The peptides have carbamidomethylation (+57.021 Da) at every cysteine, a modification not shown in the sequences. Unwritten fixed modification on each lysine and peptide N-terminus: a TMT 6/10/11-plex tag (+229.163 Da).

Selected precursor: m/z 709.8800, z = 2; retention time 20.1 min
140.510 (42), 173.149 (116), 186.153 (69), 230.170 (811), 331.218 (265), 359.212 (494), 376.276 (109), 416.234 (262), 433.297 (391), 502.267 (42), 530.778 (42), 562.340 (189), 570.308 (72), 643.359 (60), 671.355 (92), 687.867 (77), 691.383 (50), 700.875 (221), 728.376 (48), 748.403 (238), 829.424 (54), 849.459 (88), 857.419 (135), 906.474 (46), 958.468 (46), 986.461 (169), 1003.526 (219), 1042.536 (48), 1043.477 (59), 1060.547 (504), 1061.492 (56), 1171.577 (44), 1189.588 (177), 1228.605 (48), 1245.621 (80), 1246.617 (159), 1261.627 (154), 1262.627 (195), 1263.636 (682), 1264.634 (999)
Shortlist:
1. EGPGTGEEGK (confident, 99%)
Modifications: only the fixed ones | Molecular formula: C54[13C]8H101N13[15N]2O22 | Precursor error: -0.0 ppm | Measured neutral mass: 1417.745 Da | Order not shown by the fragments: none
Fragment ions:
140.510 42 unknown
173.149 116 unknown
186.153 69 unknown
230.170 811 tag ion
331.218 265 a1
359.212 494 b1
376.276 109 y1
416.234 262 b2
433.297 391 y2
502.267 42 y8(2+)
530.778 42 y9(2+)
562.340 189 y3
570.308 72 b4
643.359 60 a5
671.355 92 b5
687.867 77 unknown
691.383 50 y4
700.875 221 prec-H2O(2+)
728.376 48 b6
748.403 238 y5
829.424 54 a7
849.459 88 y6
857.419 135 b7
906.474 46 y7
958.468 46 a8
986.461 169 b8
1003.526 219 y8
1042.536 48 y9-H2O
1043.477 59 b9
1060.547 504 y9
1061.492 56 unknown
1171.577 44 unknown
1189.588 177 unknown
1228.605 48 unknown
1245.621 80 unknown
1246.617 159 unknown
1261.627 154 unknown
1262.627 195 unknown
1263.636 682 unknown
1264.634 999 unknown

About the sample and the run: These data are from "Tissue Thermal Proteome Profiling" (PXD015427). Sample origin: Rattus norvegicus. The digest was prepared with trypsin. Acquisition: HCD on Q Exactive.